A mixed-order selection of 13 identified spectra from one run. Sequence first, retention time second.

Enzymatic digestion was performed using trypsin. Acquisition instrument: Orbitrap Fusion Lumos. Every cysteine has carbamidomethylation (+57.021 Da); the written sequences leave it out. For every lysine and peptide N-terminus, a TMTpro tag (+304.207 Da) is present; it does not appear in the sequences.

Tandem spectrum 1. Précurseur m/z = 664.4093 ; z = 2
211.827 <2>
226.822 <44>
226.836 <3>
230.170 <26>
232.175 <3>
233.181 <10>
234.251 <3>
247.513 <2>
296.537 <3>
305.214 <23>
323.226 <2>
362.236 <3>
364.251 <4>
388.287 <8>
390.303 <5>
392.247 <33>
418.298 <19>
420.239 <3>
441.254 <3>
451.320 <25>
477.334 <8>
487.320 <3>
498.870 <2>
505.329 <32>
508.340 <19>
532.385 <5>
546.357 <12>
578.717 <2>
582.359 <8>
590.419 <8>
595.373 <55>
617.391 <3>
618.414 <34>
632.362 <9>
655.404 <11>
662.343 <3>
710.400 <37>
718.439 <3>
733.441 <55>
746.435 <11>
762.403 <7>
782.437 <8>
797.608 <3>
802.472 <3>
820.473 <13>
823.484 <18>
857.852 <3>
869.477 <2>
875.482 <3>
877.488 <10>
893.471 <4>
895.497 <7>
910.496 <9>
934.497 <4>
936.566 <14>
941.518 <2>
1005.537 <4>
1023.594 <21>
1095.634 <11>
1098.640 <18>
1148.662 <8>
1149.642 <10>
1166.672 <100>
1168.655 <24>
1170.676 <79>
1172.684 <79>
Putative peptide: SLIDSGK
Match probability: 98%
Peak annotations:
- y(1), 451.320
- y(2), 508.340
- y(3), 595.373
- y(4), 710.400
- y(5), 823.484
- y(6), 936.566
- b(1), 392.247
- b(2), 505.329
- b(3), 618.414
- b(4), 733.441
- b(5), 820.473
- b(6), 877.488
- b(2)-H2O, 487.320
- a(1), 364.251
- a(2), 477.334
- a(3), 590.419
- precursor-H2O^2, 655.404
- cleaved tag, 305.214
RT (min): 54.1

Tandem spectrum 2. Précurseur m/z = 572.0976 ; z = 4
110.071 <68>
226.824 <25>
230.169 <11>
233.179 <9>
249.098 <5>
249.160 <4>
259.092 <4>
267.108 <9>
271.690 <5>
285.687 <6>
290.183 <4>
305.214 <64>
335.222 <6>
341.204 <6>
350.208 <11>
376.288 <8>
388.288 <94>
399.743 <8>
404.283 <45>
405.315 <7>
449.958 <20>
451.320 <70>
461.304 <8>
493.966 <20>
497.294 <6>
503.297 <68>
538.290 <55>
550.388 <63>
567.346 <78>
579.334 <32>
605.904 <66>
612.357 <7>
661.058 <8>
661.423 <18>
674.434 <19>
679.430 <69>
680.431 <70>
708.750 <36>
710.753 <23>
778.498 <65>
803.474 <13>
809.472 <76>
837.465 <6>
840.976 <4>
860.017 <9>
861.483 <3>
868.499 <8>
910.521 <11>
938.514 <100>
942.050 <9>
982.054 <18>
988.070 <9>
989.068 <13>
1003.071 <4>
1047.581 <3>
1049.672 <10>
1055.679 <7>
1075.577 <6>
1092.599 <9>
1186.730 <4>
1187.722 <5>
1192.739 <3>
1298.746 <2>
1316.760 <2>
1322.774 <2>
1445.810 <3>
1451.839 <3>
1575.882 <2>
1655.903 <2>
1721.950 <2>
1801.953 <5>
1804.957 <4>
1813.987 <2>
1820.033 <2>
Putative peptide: VYLEEHKVEVK
Match probability: 99%
Peak annotations:
- y(1), 451.320
- y(2), 550.388
- y(3), 679.430
- y(4), 778.498
- y(5)^2, 605.904
- y(6)^2, 674.434
- y(6)^3, 449.958
- y(8)^2, 803.474
- y(9)^2, 860.017
- b(1), 404.283
- b(2), 567.346
- b(3), 680.431
- b(4), 809.472
- b(5), 938.514
- b(6), 1075.577
- b(6)^2, 538.290
- b(7)^3, 503.297
- b(9)^2, 868.499
- b(9)^3, 579.334
- b(10)^3, 612.357
- y(3)-H2O, 661.423
- a(1), 376.288
- a(5), 910.521
- a(6), 1047.581
- int. EH-H2O, 249.098
- int. EE, 259.092
- int. EH, 267.108
- imm(H), 110.071
- cleaved tag, 305.214
RT (min): 58.6

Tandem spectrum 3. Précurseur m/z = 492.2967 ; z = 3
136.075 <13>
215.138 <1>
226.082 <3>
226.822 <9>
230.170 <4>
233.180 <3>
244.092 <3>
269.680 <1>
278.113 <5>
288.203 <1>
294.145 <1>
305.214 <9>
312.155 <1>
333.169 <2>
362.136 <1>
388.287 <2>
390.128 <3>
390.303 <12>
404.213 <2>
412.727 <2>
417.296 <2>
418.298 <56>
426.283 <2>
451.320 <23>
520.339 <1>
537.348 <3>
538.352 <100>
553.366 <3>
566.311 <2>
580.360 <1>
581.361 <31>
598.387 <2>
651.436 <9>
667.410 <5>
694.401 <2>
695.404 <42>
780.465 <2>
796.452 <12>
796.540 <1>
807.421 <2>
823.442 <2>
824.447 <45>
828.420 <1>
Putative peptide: IYNEISK
Match probability: 99%
Peak annotations:
- y(1), 451.320
- y(2), 538.352
- y(2)^2, 269.680
- y(3), 651.436
- b(1), 418.298
- b(2), 581.361
- b(3), 695.404
- b(4), 824.447
- y(2)-H2O, 520.339
- b(4)-NH3, 807.421
- a(1), 390.303
- a(2), 553.366
- a(3), 667.410
- a(4), 796.452
- int. NE-H2O, 226.082
- int. NE, 244.092
- int. YN, 278.113
- imm(Y), 136.075
- cleaved tag, 305.214
RT (min): 60.7

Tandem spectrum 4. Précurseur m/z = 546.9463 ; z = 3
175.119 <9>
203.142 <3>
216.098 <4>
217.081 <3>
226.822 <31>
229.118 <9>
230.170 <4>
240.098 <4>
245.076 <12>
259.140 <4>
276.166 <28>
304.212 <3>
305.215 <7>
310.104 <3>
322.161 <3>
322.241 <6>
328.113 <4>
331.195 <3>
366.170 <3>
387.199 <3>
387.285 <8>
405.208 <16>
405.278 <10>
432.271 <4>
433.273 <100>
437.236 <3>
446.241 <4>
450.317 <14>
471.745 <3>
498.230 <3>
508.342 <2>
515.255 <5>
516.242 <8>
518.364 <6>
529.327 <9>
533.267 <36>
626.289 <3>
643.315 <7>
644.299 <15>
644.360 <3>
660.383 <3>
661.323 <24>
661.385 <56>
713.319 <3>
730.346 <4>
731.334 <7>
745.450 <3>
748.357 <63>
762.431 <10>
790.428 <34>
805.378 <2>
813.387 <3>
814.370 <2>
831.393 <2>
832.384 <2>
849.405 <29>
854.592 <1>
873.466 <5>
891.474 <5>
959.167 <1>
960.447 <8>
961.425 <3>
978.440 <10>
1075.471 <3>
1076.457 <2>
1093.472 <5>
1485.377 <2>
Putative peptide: QLDETSQQETR
Match probability: 99%
Peak annotations:
- y(1), 175.119
- y(2), 276.166
- y(3), 405.208
- y(4), 533.267
- y(5), 661.323
- y(6), 748.357
- y(7), 849.405
- y(8), 978.440
- y(9), 1093.472
- b(1), 433.273
- b(3), 661.385
- b(4), 790.428
- b(5), 891.474
- y(2)-NH3, 259.140
- y(3)-H2O, 387.199
- y(4)-H2O, 515.255
- y(4)-NH3, 516.242
- y(5)-H2O, 643.315
- y(5)-NH3, 644.299
- y(5)-H2O^2, 322.161
- y(6)-H2O, 730.346
- y(6)-NH3, 731.334
- y(6)-NH3^2, 366.170
- y(7)-H2O, 831.393
- y(7)-NH3, 832.384
- y(8)-NH3, 961.425
- y(9)-H2O, 1075.471
- y(9)-NH3, 1076.457
- b(2)-NH3, 529.327
- b(3)-NH3, 644.360
- b(5)-H2O, 873.466
- a(1), 405.278
- a(2), 518.364
- a(4), 762.431
- int. SQ, 216.098
- int. DE-CO, 217.081
- int. LD, 229.118
- int. DE, 245.076
- cleaved tag, 305.215
RT (min): 33.3

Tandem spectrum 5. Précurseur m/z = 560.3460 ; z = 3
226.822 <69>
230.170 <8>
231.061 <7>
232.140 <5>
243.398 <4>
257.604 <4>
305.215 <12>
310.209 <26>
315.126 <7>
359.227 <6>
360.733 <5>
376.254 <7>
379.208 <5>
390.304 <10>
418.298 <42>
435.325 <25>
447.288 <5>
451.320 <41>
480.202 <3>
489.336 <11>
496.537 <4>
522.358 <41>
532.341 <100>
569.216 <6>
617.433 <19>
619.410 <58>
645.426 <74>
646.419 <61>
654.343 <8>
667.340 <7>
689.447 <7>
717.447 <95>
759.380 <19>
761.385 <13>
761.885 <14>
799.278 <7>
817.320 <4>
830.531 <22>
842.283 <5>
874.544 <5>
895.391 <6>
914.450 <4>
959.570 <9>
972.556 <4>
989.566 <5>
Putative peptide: LDLALETPAK
Match probability: 99%
Peak annotations:
- y(1), 451.320
- y(2), 522.358
- y(3), 619.410
- y(3)^2, 310.209
- y(4)^2, 360.733
- b(1), 418.298
- b(4), 717.447
- b(5), 830.531
- b(6), 959.570
- a(1), 390.304
- cleaved tag, 305.215
RT (min): 76.1

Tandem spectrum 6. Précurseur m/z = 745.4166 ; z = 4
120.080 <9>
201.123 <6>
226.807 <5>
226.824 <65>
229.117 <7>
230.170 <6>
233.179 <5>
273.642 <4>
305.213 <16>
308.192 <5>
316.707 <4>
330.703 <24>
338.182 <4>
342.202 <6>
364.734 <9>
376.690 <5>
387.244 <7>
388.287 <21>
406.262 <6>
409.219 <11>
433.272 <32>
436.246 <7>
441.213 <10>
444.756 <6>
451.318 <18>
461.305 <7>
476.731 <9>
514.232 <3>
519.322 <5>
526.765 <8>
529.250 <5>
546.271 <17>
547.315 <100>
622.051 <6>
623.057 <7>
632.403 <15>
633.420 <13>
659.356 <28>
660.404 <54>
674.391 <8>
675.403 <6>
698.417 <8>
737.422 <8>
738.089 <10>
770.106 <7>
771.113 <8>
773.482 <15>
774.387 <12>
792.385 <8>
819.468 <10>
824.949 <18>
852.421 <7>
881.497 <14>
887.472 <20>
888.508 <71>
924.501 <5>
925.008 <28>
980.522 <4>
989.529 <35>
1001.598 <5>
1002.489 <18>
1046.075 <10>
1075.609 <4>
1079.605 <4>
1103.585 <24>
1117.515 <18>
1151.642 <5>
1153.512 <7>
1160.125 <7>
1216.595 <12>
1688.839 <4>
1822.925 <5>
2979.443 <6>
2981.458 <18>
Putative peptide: QNLLDIESLKVDDLDIHAYR
Match probability: 99%
Peak annotations:
- y(2), 338.182
- y(3), 409.219
- y(4), 546.271
- y(4)^2, 273.642
- y(5), 659.356
- y(6), 774.387
- y(7), 887.472
- y(8), 1002.489
- y(9), 1117.515
- y(10), 1216.595
- y(11)^2, 824.949
- y(12)^2, 881.497
- y(13)^2, 925.008
- y(14)^2, 989.529
- y(15)^2, 1046.075
- y(16)^2, 1103.585
- y(17)^2, 1160.125
- b(1), 433.272
- b(2), 547.315
- b(3), 660.404
- b(4), 773.482
- b(5), 888.508
- b(6), 1001.598
- y(4)-NH3, 529.250
- y(14)-H2O^2, 980.522
- b(15)-H2O^2, 1151.642
- a(2), 519.322
- a(3), 632.403
- int. SL, 201.123
- int. LD, 229.117
- int. LLD, 342.202
- int. SLK, 633.420
- cleaved tag, 305.213
RT (min): 83.6

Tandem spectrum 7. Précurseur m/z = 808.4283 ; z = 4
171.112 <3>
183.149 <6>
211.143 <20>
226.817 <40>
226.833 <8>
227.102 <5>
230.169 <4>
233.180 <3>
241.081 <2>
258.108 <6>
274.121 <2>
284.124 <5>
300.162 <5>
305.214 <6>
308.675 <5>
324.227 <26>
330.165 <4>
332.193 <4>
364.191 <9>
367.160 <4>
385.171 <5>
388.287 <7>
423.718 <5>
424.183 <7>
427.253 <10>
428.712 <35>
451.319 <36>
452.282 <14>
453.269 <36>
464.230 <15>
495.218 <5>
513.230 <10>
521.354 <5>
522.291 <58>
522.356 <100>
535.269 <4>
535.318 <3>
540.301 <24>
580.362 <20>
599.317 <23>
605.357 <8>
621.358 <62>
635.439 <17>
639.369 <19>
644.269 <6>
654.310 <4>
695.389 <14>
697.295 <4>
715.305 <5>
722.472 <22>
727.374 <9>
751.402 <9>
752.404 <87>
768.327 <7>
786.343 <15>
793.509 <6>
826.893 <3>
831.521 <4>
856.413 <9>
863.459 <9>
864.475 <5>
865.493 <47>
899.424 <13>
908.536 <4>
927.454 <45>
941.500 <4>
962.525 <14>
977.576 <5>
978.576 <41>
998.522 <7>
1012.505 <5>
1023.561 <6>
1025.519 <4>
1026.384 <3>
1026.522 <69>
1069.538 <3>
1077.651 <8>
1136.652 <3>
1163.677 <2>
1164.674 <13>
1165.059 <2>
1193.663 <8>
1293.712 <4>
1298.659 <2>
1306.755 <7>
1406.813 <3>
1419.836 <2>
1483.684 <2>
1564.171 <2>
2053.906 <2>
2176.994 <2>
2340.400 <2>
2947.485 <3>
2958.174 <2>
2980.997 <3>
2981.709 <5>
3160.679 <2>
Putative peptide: FM(ox)QEAVPEGTGAMAAIIGLDDASIAK
Match probability: 99%
Peak annotations:
- y(1), 451.319
- y(2), 522.356
- y(3), 635.439
- y(4), 722.472
- y(5), 793.509
- y(6), 908.536
- y(7), 1023.561
- y(8), 1136.652
- y(9), 1193.663
- y(10), 1306.755
- y(11), 1419.836
- b(1), 452.282
- b(2), 599.317
- b(3), 727.374
- b(4), 856.413
- b(5), 927.454
- b(6), 1026.522
- b(2)-CH4SO, 535.318
- b(5)-CH4SO, 863.459
- b(6)-CH4SO, 962.525
- a(6), 998.522
- int. AMA, 274.121
- int. PEG, 284.124
- int. PEGT, 385.171
- int. PEGTGA, 513.230
- cleaved tag, 305.214
RT (min): 89.1

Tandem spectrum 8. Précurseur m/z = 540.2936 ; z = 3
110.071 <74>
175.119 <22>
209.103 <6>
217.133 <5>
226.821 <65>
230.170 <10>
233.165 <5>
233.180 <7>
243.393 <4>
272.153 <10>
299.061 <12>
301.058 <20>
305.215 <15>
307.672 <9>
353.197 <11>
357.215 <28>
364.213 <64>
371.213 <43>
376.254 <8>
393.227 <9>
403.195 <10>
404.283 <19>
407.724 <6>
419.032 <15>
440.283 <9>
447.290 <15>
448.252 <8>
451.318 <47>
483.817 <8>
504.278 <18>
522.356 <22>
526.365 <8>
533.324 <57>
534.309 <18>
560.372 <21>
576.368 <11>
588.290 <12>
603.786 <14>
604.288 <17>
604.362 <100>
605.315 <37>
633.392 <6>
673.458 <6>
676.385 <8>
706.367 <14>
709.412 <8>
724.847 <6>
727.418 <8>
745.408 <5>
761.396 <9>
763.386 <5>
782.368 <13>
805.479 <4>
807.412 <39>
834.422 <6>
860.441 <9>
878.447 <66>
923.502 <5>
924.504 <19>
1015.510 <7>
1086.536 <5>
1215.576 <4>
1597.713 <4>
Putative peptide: VEAHATTPFWR
Match probability: 99%
Peak annotations:
- y(1), 175.119
- y(4), 605.315
- y(5), 706.367
- y(6), 807.412
- y(7), 878.447
- y(8), 1015.510
- y(9), 1086.536
- y(10), 1215.576
- b(1), 404.283
- b(2), 533.324
- b(3), 604.362
- b(4)^2, 371.213
- y(4)-NH3, 588.290
- y(7)-H2O, 860.441
- b(6)-H2O^2, 448.252
- a(3), 576.368
- int. AH, 209.103
- imm(H), 110.071
- cleaved tag, 305.215
RT (min): 59.8

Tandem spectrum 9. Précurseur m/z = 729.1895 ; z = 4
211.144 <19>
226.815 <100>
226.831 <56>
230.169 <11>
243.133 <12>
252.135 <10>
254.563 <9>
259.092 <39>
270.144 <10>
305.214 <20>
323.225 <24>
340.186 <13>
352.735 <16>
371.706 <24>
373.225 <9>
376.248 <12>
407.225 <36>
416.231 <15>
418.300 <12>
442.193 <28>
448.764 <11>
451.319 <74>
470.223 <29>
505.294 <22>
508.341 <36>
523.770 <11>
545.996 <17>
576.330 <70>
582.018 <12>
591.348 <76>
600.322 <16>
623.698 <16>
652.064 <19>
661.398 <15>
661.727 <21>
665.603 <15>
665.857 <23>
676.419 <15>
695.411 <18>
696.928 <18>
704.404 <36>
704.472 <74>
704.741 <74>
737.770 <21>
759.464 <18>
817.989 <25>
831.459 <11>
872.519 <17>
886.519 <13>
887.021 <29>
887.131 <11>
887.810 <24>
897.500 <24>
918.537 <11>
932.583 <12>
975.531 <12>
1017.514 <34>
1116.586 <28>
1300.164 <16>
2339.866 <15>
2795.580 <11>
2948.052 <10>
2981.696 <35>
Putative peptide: RGLDVKDLEHPIEVPVGK
Match probability: 99%
Peak annotations:
- y(1), 451.319
- y(2), 508.341
- y(4)^2, 352.735
- b(7)^2, 696.928
- b(9)^2, 817.989
- b(10)^2, 886.519
- b(10)^3, 591.348
- b(11)^3, 623.698
- b(12)^3, 661.398
- b(13)^3, 704.404
- int. PIE, 340.186
- cleaved tag, 305.214
- b(12)^3+i, 661.727
- b(13)^3+i, 704.741
RT (min): 69.9

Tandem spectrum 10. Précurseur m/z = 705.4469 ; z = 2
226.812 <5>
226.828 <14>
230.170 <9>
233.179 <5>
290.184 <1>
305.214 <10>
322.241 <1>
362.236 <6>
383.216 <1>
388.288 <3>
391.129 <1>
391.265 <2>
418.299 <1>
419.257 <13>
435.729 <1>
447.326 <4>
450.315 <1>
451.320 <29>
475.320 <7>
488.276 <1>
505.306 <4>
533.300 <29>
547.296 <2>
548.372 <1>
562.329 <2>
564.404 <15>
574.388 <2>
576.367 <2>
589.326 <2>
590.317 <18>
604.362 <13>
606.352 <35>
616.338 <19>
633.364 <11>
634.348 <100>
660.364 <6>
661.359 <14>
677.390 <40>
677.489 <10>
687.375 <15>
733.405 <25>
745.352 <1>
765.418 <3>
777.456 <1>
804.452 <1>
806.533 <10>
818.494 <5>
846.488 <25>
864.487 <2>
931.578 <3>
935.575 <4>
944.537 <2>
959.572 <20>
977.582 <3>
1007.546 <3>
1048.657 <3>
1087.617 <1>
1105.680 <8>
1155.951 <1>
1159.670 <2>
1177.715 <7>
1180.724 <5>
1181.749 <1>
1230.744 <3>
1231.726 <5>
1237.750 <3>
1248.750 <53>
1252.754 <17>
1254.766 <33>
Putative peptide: GLEELLK
Match probability: 99%
Peak annotations:
- y(1), 451.320
- y(2), 564.404
- y(3), 677.489
- y(4), 806.533
- y(5), 935.575
- y(6), 1048.657
- b(1), 362.236
- b(2), 475.320
- b(3), 604.362
- b(4), 733.405
- b(5), 846.488
- b(6), 959.572
- a(2), 447.326
- a(3), 576.367
- a(5), 818.494
- a(6), 931.578
- cleaved tag, 305.214
RT (min): 79.9

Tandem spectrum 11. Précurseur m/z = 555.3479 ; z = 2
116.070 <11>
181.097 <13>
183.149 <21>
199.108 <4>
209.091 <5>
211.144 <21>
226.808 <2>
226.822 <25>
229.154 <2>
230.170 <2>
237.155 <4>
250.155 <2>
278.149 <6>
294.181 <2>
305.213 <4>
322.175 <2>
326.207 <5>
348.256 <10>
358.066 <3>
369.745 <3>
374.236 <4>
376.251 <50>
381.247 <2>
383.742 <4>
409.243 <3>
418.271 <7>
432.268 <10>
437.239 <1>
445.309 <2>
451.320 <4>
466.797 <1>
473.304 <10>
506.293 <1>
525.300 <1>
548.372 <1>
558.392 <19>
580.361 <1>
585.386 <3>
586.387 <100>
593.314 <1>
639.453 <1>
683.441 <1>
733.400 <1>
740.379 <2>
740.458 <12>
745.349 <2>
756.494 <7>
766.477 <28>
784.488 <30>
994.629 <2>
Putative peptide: APLPTPLP
Match probability: 99%
Peak annotations:
- y(1), 116.070
- y(2), 229.154
- y(3), 326.207
- b(1), 376.251
- b(2), 473.304
- b(3), 586.387
- b(4), 683.441
- b(5), 784.488
- b(7), 994.629
- y(2)-H2O, 211.144
- y(4)-H2O, 409.243
- y(5)-H2O, 506.293
- b(5)-H2O, 766.477
- a(1), 348.256
- a(2), 445.309
- a(3), 558.392
- a(5), 756.494
- int. PT-H2O, 181.097
- int. PT, 199.108
- cleaved tag, 305.213
RT (min): 78.9

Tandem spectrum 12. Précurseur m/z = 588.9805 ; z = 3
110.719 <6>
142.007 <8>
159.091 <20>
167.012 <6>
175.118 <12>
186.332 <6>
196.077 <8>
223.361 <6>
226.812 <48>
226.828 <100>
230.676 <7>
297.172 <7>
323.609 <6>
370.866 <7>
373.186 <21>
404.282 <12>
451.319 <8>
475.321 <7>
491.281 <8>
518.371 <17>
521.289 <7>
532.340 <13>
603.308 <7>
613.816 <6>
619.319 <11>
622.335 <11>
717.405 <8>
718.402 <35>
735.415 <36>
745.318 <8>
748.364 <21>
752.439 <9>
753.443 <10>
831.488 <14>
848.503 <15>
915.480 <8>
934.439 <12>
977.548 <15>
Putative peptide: VAGADLWEELMAR
Match probability: 99%
Peak annotations:
- y(1), 175.118
- y(5), 619.319
- y(6), 748.364
- y(7), 934.439
- b(1), 404.282
- b(2), 475.321
- b(3), 532.340
- b(5), 718.402
- b(6), 831.488
- imm(W), 159.091
RT (min): 89.2

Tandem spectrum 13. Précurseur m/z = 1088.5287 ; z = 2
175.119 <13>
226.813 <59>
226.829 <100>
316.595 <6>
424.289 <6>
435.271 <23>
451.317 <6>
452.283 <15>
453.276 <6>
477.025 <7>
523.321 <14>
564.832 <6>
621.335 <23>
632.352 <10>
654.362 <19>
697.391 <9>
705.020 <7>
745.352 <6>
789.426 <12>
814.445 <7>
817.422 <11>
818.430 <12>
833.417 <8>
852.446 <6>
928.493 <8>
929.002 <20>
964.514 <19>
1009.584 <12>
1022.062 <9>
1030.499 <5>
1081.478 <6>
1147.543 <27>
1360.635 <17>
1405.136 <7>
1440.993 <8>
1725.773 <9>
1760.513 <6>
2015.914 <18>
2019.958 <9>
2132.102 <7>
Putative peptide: FAMYPDWQPDADFIR
Match probability: 99%
Peak annotations:
- y(1), 175.119
- y(3), 435.271
- y(5), 621.335
- y(7), 833.417
- y(9), 1147.543
- b(1), 452.283
- b(2), 523.321
- b(3), 654.362
- b(4), 817.422
- a(1), 424.289
- a(4), 789.426
RT (min): 87.3